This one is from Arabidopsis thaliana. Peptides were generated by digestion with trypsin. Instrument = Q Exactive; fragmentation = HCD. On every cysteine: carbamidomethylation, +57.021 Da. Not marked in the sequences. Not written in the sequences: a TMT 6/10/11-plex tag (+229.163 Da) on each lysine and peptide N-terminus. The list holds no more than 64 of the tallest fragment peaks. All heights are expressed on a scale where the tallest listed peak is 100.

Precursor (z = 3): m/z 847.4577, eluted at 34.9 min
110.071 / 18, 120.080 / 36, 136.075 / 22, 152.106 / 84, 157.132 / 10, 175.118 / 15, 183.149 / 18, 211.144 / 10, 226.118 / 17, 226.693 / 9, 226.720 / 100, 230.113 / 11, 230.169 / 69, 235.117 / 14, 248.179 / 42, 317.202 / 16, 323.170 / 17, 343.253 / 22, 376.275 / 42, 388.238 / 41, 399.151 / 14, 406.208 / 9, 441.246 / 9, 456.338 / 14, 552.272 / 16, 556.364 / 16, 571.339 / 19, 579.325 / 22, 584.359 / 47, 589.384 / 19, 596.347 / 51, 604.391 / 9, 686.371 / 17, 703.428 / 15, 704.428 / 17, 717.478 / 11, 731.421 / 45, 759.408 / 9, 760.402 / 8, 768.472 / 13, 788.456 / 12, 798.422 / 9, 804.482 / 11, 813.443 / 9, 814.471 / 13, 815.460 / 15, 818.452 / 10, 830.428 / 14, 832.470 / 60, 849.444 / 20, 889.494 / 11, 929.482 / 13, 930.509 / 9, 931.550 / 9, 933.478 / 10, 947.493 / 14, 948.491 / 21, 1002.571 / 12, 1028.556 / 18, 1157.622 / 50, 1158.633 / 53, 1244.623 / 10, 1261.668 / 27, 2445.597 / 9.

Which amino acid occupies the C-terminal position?
Arginine (R).

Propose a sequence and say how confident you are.
SAPVFTPPQTQPLTSYPPNLR, probability 99%

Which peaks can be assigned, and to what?
m/z 120.080: F immonium
m/z 136.075: Y immonium
m/z 175.118: y1
m/z 230.169: cleaved tag
m/z 317.202: b1
m/z 323.170: PPQ internal
m/z 388.238: b2
m/z 552.272: PPQTQ internal
m/z 556.364: a4
m/z 579.325: y10 2+
m/z 584.359: b4
m/z 596.347: y5
m/z 703.428: a5
m/z 731.421: b5
m/z 759.408: y6
m/z 760.402: y6 M+1
m/z 804.482: a6
m/z 814.471: b6-H2O
m/z 832.470: b6
m/z 929.482: y8-H2O
m/z 947.493: y8
m/z 1028.556: y18 2+
m/z 1157.622: y10
m/z 1158.633: y10 M+1

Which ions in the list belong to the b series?
b1, b2, b4, b5 and b6.

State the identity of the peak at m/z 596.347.
Identity of m/z 596.347: y5 - the last 5 residues (PPNLR), charge 1+.

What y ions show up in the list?
y1, y5, y6, y8, y10 and y18.

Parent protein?
TOM1-like protein 9 (TOL9, Q8L860), residues 144 to 164 (shared; other genes: 2).